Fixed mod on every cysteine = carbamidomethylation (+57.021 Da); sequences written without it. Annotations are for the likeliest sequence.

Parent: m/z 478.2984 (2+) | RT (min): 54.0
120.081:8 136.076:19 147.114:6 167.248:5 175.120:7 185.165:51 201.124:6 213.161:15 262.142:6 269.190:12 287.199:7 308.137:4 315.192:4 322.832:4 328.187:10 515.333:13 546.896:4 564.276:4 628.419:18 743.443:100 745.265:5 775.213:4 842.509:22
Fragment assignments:
175.120  y1
515.333  y4
628.419  y5
743.443  y6
842.509  y7
213.161  b2
328.187  b3
185.165  a2
Top candidate: IVDIQVLR
Probability: 99%
Could also be: nothing close
Formula: C43H78N12O12 | Monoisotopic mass: 954.5862 Da | Mass error: -4.1 ppm | Explained intensity: 70% | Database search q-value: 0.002 | Protein: Neutral ceramidase (AO090001000449, Q2UN98) | Protein positions: 490-497 | Taxon: Aspergillus oryzae | Termini: one end was not made by the enzyme | Residues whose order the peaks leave open: Q5-L7

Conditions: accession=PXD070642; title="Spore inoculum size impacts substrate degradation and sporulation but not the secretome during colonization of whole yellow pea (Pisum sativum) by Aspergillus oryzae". The study covers Lathyrus oleraceus and Aspergillus oryzae RIB40. enzyme=trypsin. Instrument for these spectra: Orbitrap Exploris 480.